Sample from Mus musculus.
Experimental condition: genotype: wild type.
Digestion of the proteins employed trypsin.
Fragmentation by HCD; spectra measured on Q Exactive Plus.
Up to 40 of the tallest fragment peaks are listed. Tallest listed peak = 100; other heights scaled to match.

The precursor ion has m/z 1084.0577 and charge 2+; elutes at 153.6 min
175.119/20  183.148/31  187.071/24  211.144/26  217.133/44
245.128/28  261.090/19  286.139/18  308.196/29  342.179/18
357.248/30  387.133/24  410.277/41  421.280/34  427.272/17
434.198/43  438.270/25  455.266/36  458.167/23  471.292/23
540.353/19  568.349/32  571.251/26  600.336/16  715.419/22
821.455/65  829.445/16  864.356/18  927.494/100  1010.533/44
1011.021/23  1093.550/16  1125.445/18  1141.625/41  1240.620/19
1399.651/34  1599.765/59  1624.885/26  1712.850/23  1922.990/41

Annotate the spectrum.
{"y3+ +PIK": 357.248, "y4+ +N": 471.292, "y6+ +LM": 715.419, "y8+ +PD": 927.494, "y12+": 1399.651, "y14+ +SI": 1599.765, "y15+ +I": 1712.850, "y17+ +PL": 1922.990, "y18++ +P": 1010.533, "b2+ +FP": 245.128, "b3+ +P": 342.179, "b4+ +L": 455.266, "b5+ +I": 568.349, "b11+": 1240.620, "a2+": 217.133, "a4+": 427.272, "a5+": 540.353, "int(PL-CO)": 183.148, "int(PL)": 211.144, "int(PPL)": 308.196, "int(PPLI)": 421.280, "int(PDLMN)": 571.251}

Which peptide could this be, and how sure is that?
FPPLISINENDPDLMNPIK 0.99

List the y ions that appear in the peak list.
y3, y4, y6, y8, y12, y14, y15, y17 and y18.

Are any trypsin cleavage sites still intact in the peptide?
Missed cleavages: none.